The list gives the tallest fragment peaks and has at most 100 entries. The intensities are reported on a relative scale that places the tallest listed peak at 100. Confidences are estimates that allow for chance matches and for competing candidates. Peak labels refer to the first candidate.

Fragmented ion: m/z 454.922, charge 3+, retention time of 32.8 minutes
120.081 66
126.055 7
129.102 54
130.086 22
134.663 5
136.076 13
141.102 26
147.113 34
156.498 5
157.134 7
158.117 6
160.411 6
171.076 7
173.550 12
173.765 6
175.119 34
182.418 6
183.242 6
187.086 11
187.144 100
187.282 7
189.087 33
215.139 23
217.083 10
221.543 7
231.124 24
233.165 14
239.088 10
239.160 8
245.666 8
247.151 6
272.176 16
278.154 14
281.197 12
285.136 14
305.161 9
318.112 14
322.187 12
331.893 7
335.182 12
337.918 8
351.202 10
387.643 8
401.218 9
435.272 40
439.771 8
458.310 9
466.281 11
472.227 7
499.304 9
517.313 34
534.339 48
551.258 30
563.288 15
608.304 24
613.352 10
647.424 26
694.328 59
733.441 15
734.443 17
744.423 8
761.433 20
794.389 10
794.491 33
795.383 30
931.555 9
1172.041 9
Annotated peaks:
y1: 175.119
y2: 322.187
y3: 435.272
y4: 534.339
y5: 647.424
y6: 794.491
y7: 931.555
y7++: 466.281
b2: 217.083
b5++: 285.136
y2-NH3: 305.161
y4-NH3: 517.313
b5-H2O: 551.258
a2: 189.087
F immonium: 120.081
Best candidate: SESKHFLVLFR [99%]
Chemical formula: C64H99N17O16; Matched intensity: 34%; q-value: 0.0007; Observed mass: 1361.744 Da

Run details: The protease used was trypsin. The data come from Orbitrap Fusion.